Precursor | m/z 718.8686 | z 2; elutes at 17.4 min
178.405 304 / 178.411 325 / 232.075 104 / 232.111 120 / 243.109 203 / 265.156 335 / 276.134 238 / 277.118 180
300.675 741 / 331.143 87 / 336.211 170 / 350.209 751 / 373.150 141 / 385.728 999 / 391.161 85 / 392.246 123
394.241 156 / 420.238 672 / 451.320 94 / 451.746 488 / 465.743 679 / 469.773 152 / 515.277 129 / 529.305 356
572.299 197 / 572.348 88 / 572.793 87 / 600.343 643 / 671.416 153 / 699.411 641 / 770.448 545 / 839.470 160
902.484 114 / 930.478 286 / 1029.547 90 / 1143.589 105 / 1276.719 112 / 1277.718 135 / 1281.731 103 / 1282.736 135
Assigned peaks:
m/z 392.246: b(1) +(tmtpro)-S
m/z 529.305: b(2) +H
m/z 600.343: b(3) +A
m/z 699.411: b(4) +V
m/z 770.448: b(5) +A
m/z 385.728: b(5)²⁺
m/z 930.478: b(6) +C(cam)
m/z 465.743: b(6)²⁺
m/z 1029.547: b(7) +V
m/z 515.277: b(7)²⁺
m/z 1143.589: b(8) +N
m/z 572.299: b(8)²⁺
m/z 276.134: y(2)-H2O
m/z 277.118: y(2)-NH3
m/z 391.161: y(3)-NH3
m/z 572.348: a(3)
m/z 671.416: a(4)
m/z 902.484: a(6)
m/z 232.075: int AC(cam)
m/z 243.109: int NQ
m/z 331.143: int VAC(cam)
First choice: (tmtpro)-SHAVAC(cam)VNQF (high, 99%)
Monoisotopic mass: 1435.7203 Da
Matched intensity: 54%
Bonds covered: 8 of 9
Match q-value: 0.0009
Species: Homo sapiens
Precursor neutral mass: 1435.723 Da
Residues the ladder does not order: Q9-F10

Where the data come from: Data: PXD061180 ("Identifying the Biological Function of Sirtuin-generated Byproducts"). The sample is from Homo sapiens. Sample details: strain: HCT116; material: cell lysate; extract: soluble fraction after 48-58 °C heat gradient; multiplexed treatments: water control, O-acetyl-ADP-ribose, ADP-ribose, nicotinamide, NAD, AMP (1 mM each). Proteolytic enzyme: trypsin. MS2 spectra: HCD, acquired on Orbitrap Fusion Lumos.